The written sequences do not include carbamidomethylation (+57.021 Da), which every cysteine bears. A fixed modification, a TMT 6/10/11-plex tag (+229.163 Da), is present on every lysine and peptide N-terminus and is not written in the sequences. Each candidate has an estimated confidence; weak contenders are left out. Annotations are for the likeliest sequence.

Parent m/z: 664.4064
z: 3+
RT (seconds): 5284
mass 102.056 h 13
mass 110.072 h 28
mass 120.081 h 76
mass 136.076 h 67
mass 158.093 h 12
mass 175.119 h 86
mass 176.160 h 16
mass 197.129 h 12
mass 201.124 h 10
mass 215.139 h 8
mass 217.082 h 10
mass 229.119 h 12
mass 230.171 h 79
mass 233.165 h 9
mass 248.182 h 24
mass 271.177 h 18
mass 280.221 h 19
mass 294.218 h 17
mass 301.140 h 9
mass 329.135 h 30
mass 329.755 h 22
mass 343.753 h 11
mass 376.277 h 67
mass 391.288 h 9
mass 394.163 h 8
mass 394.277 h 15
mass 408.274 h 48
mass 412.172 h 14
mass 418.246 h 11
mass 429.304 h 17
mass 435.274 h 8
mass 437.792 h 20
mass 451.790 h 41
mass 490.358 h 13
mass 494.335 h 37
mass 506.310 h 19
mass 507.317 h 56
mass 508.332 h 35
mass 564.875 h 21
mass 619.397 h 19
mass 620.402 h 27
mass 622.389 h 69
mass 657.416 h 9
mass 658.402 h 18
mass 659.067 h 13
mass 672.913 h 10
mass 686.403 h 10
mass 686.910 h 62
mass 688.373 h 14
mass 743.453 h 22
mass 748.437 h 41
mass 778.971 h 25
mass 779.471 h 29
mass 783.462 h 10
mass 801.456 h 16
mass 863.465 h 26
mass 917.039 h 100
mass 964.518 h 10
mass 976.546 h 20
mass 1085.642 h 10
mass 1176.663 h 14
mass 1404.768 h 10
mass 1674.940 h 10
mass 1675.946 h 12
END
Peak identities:
ion	m/z
y1	175.119
tag ion	230.171
imm(F)	120.081
b7(2+)	622.389
b8(2+)	686.910
b3(2+)	408.274
y6	748.437
b4(2+)	451.790
b5(2+)	508.332
b10(2+) isotope	779.471
y7	863.465
b10(2+)	778.971
b9(2+)	743.453
b6(2+)	564.875
y8	976.546
y5	619.397
y4	506.310
y2-NH3	271.177
precursor-H2O(3+)	658.402
b1(2+)	294.218
y10	1176.663
imm(E)	102.056
y1-NH3	158.093
int(VE)	229.119
y3-NH3	418.246
b2(2+)	343.753
int(SL)	201.124
int(ES)	217.082
y12	1404.768
y3	435.274
Possible identities: {"KVESLLDEIAFLR": "secure, 99%"}
Modified residues: only the fixed ones | Calculated mass: 1990.1869 Da | Precursor error: +5.3 ppm | Matched intensity: 54% | Backbone bonds with an ion: 11 of 12 | From protein: Neuronal intermediate filament family member 1 (neff1, I3KFU7) | Residues: 305-317 | Organism: Oreochromis niloticus | Measured neutral mass: 1990.197 Da

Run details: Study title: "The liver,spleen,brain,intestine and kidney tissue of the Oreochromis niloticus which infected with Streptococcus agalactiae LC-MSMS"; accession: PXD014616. The sample was obtained from Oreochromis niloticus niloticus. Experimental condition: fraction: 5. Proteolysis was carried out with trypsin. Instrument = Q Exactive; fragmentation = HCD.